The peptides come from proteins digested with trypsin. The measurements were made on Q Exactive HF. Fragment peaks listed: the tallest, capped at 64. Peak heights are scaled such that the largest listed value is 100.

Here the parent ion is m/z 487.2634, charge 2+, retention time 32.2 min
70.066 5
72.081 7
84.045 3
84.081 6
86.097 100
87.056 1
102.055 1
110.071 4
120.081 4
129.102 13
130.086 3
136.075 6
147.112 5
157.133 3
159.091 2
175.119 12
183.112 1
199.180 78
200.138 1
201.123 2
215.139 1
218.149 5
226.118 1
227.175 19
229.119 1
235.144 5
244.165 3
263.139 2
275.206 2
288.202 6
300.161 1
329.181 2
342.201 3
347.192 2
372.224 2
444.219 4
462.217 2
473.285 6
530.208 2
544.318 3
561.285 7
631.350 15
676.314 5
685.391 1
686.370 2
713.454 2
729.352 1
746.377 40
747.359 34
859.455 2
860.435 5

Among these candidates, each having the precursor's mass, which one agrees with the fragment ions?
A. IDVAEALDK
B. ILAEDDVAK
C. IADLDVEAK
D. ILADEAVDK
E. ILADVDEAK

Which one? E, ILADVDEAK. b and y ions matched to peaks: 3 for A, 6 for B, 6 for C, 6 for D and 9 for E.

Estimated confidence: confident
Annotation:
* 72.08 = imm V
* 84.05 = imm E-H2O
* 84.08 = imm K-NH3
* 86.10 = imm L/I
* 102.06 = imm E
* 129.10 = y1-H2O
* 130.09 = y1-NH3
* 147.11 = y1
* 199.18 = a2
* 200.14 = y2-H2O
* 201.12 = y2-NH3
* 218.15 = y2
* 227.18 = b2
* 329.18 = y3-H2O
* 347.19 = y3
* 462.22 = y4
* 561.29 = y5
* 676.31 = y6
* 747.36 = y7
* 860.44 = y8
Probably co-isolated: LIDSAGQIR/2 at m/z 486.78, with y1 175.12, y2 288.20, b3 342.20, y4 473.29, y5 544.32, y6 631.35, y7 746.38